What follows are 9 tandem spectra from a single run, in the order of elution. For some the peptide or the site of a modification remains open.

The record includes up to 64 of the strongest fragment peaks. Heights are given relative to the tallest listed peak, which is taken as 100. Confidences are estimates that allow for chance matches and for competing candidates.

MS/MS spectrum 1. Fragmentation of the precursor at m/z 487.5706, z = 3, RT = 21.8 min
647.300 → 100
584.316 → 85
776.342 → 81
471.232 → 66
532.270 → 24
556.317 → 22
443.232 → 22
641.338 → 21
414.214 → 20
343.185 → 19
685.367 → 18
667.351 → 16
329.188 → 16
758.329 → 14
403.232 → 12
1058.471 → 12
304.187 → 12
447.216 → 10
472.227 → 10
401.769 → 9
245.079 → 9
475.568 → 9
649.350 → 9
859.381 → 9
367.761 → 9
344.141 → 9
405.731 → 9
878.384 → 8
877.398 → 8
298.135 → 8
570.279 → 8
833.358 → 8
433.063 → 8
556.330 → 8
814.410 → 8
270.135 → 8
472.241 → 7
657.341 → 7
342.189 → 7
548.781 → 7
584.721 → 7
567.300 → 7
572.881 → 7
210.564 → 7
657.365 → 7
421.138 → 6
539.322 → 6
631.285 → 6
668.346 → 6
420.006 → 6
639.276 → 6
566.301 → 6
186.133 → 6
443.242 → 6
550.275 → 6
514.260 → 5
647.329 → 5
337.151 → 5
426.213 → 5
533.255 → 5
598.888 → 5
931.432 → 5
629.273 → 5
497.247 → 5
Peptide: (+57.02)-RAGELTEDEVER
Chance of being right: 0.60
Other contenders: other (0.40)
Peak annotations: 186.133 (a1), 245.079 (internal ED), 342.189 (b3), 343.185 (b6 2+), 403.232 (y3), 471.232 (b4), 514.260 (y4-H2O), 532.270 (y4), 556.317 (a5), 566.301 (b5-H2O), 567.300 (b5-NH3), 570.279 (b10-H2O 2+), 584.316 (b5), 647.300 (y5), 657.365 (a6), 667.351 (b6-H2O), 668.346 (b6-NH3), 685.367 (b6), 758.329 (y6-H2O), 776.342 (y6), 814.410 (b7), 859.381 (y7-H2O), 877.398 (y7), 1058.471 (b9)

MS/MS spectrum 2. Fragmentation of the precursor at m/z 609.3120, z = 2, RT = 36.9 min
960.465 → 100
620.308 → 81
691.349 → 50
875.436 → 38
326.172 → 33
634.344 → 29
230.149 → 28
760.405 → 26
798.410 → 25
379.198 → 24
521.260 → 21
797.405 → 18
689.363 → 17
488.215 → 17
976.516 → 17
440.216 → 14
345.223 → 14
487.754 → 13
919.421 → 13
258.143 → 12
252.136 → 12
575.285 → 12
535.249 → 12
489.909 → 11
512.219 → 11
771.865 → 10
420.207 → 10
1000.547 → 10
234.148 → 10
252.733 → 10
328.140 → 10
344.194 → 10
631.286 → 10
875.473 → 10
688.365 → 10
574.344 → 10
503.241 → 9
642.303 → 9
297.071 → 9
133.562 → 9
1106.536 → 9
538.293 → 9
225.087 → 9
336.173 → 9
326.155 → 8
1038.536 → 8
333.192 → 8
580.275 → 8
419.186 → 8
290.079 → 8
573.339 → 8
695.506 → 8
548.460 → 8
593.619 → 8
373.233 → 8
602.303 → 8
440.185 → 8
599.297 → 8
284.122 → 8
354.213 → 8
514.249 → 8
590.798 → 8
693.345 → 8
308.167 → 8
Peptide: (+57.02)-SIYYITGESK
Chance of being right: 0.65
Other contenders: other (0.35)
Peak annotations: 230.149 (a2), 234.148 (y2), 258.143 (b2), 420.207 (y4), 440.216 (internal IYY), 503.241 (y5-H2O), 521.260 (y5), 634.344 (y6), 797.405 (y7), 798.410 (b6), 960.465 (y8)

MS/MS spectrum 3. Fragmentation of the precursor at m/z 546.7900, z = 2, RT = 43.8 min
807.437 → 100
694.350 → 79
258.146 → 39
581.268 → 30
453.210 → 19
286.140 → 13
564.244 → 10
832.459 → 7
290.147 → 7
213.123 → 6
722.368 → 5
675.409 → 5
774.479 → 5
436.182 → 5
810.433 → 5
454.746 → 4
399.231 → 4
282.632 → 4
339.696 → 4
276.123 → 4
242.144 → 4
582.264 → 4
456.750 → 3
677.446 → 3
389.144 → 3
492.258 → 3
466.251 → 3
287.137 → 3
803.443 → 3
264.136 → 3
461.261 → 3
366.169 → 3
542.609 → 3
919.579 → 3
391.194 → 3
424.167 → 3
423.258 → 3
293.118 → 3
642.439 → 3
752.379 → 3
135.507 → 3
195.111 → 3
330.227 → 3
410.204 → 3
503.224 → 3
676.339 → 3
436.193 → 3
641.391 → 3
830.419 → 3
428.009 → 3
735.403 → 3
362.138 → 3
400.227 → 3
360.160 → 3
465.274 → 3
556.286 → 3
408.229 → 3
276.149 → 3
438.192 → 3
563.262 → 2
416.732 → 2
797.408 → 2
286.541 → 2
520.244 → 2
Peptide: (+57.02)-DILIQYDR
Chance of being right: 0.70
Other contenders: other (0.30)
Peak annotations: 258.146 (a2), 286.140 (b2), 290.147 (y2), 436.182 (y3-NH3), 453.210 (y3), 520.244 (internal IQYD), 563.262 (y4-H2O), 564.244 (y4-NH3), 581.268 (y4), 676.339 (y5-H2O), 694.350 (y5), 807.437 (y6)

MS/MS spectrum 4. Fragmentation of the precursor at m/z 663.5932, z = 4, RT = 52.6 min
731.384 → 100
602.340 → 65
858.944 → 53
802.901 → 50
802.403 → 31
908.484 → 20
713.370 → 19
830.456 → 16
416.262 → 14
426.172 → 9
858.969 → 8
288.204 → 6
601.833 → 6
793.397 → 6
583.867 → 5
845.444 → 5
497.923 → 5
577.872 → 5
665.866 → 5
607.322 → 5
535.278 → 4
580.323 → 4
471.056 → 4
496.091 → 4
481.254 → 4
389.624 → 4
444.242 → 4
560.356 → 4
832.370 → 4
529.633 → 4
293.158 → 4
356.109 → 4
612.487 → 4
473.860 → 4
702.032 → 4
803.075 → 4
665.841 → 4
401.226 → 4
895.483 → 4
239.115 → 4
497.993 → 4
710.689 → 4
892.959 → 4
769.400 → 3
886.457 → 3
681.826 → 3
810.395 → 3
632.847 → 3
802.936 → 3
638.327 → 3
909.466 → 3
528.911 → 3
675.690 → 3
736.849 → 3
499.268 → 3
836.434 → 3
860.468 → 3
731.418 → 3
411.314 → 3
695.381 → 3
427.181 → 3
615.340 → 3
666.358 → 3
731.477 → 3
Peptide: (+57.02)-LQVEHPVTEMITGTDLVEWQLR
Chance of being right: 0.35
Other contenders: other (0.65)
Peak annotations: 288.204 (y2), 293.158 (y4-NH3 2+), 416.262 (y3), 481.254 (b8 2+), 602.340 (y4), 713.370 (y5-H2O), 731.384 (y5), 830.456 (y6), 860.468 (b7)

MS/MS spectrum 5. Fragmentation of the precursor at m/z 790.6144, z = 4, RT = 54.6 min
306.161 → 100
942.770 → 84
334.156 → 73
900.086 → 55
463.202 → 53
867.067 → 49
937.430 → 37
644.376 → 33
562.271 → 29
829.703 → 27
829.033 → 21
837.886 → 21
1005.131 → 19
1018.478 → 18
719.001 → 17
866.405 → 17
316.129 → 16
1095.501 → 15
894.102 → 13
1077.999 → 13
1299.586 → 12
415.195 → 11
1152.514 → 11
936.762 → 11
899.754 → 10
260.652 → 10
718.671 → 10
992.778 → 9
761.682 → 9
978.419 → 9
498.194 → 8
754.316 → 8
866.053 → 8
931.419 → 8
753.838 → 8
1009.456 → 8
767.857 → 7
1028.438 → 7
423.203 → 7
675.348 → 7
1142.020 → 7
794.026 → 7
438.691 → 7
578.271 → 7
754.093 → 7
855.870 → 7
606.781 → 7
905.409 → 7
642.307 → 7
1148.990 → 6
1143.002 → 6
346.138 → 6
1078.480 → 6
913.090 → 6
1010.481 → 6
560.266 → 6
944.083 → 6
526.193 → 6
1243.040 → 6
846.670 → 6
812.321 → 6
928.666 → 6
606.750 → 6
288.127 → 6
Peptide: FWEVISDEHGIDPTGTYH(+57.02)GDSDLQLDR
Chance of being right: 0.15
Other contenders: FWEVISDEH(+57.02)GIDPTGTYHGDSDLQLDR (0.10); other (0.75)
Peak annotations under the best match: 306.161 (a2), 316.129 (internal WE), 334.156 (b2), 415.195 (internal WEV), 463.202 (b3), 562.271 (b4), 606.781 (y10 2+), 644.376 (y5), 675.348 (b5), 718.671 (y19 3+), 719.001 (y19 3+ isotope), 761.682 (y20 3+), 829.033 (y22 3+), 866.405 (y15 2+), 899.754 (y24 3+), 942.770 (y25 3+), 1018.478 (y9), 1142.020 (y20 2+), 1243.040 (y22 2+), 1299.586 (y23 2+)

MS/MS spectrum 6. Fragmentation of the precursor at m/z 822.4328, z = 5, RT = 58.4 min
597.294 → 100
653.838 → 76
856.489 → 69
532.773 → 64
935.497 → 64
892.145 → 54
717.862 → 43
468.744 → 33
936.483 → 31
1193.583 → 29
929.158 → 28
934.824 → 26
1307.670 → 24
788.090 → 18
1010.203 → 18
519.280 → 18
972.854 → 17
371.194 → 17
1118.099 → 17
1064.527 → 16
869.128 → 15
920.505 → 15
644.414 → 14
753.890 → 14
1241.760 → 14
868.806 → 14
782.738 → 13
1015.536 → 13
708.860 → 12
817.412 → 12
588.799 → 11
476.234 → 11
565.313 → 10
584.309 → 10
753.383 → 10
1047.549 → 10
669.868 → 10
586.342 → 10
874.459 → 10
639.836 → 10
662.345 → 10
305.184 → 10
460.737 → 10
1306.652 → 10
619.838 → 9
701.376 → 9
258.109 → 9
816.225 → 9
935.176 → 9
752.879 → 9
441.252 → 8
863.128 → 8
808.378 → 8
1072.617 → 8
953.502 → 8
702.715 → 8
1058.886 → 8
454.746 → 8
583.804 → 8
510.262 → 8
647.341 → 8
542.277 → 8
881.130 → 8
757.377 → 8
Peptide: (+57.02)-KLHEEEIQELQAQIQEQHVQIDVDVSKPDLTAALR
Chance of being right: 0.15
Other contenders: KLH(+57.02)EEEIQELQAQIQEQHVQIDVDVSKPDLTAALR (0.15); other (0.70)
Peak annotations under the best match: 258.109 (internal QE), 371.194 (internal EIQ), 468.744 (b7 2+), 532.773 (b8 2+), 565.313 (b4), 597.294 (b9 2+), 644.414 (y6), 653.838 (b10 2+), 708.860 (b11-H2O 2+), 717.862 (b11 2+), 753.383 (b12 2+), 753.890 (b12 2+ isotope), 788.090 (y21 3+), 817.412 (b13 2+), 856.489 (y8), 892.145 (y24 3+), 920.505 (y17 2+), 934.824 (y25 3+), 936.483 (b7), 1015.536 (y27 3+), 1064.527 (b8), 1193.583 (b9), 1306.652 (b10)

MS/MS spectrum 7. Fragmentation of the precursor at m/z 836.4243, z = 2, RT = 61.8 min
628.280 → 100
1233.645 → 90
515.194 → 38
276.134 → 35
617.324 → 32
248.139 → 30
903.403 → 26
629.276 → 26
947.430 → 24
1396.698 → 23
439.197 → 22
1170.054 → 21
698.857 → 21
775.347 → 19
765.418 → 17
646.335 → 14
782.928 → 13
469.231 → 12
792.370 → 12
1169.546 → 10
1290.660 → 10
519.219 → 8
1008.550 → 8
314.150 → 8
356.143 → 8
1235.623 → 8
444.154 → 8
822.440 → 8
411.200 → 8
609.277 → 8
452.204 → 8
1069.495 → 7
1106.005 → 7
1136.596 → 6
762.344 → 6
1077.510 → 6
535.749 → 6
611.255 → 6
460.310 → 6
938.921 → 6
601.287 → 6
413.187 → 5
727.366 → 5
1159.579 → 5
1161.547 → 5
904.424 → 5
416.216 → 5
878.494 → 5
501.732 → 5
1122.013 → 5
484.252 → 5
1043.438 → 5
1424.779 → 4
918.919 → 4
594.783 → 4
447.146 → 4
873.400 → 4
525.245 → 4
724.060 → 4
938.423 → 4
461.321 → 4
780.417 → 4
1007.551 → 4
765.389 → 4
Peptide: unknown

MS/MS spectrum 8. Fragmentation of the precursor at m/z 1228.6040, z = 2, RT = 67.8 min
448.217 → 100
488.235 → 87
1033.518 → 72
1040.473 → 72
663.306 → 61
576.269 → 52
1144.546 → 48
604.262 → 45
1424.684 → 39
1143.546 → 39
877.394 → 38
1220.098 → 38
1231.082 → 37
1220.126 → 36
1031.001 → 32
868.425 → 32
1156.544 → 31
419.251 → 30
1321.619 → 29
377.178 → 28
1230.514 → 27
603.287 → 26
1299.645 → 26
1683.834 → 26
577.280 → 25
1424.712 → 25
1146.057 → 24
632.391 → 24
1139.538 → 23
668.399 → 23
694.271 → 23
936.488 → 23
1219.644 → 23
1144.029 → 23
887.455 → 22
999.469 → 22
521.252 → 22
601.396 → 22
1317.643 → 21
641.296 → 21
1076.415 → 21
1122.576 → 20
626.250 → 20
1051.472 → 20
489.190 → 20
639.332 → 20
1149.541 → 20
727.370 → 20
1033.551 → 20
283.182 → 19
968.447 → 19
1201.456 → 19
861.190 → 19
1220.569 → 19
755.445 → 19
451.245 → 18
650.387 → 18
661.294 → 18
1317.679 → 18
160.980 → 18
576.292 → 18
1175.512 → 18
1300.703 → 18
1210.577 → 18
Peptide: VASTEN(+0.98)GIIFGNIVYDVSGAASDR
Chance of being right: 0.55
Other contenders: VASTENGIIFGN(+0.98)IVYDVSGAASDR (0.30); other (0.15)
Peak annotations under the best match: 377.178 (y3), 448.217 (y4), 488.235 (b5), 576.269 (y6), 663.306 (y7), 868.425 (b9-H2O), 877.394 (y9), 1033.518 (b10), 1040.473 (y10), 1139.538 (y11), 1143.546 (y22 2+), 1220.098 (precursor-NH3 2+), 1299.645 (b13-H2O), 1317.679 (b13), 1683.834 (y16)

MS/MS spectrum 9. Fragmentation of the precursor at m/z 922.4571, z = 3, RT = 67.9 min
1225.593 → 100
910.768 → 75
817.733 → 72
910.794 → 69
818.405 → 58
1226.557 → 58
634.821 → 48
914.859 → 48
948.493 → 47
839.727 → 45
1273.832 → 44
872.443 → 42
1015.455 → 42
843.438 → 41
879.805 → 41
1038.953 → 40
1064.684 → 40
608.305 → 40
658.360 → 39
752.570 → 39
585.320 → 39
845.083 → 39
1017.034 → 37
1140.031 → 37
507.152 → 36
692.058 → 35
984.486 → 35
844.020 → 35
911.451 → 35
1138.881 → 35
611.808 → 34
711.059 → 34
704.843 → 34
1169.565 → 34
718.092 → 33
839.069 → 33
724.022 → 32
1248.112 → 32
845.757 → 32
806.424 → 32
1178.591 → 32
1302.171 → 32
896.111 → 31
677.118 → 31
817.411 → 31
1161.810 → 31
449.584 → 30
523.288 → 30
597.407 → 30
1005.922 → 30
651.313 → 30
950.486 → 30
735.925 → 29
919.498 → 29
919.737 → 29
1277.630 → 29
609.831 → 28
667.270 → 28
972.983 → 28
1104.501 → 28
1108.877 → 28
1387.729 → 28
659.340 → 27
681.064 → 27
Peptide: LTTPTYGDLNHLVSATM(+57.02)SGVTTC(+57.02)LR
Chance of being right: 0.10
Other contenders: (+57.02)-LTTPTYGDLNHLVSATMSGVTTC(+57.02)LR (0.10); LTTPTYGDLNH(+57.02)LVSATMSGVTTC(+57.02)LR (0.10); other (0.70)
Peak annotations under the best match: 659.340 (b6-H2O), 806.424 (y7), 950.486 (y17-NH3 2+), 1225.593 (y22 2+)

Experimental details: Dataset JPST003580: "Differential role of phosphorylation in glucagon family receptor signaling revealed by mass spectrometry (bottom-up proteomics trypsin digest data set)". Species of origin: Homo sapiens. For digestion, trypsin was used.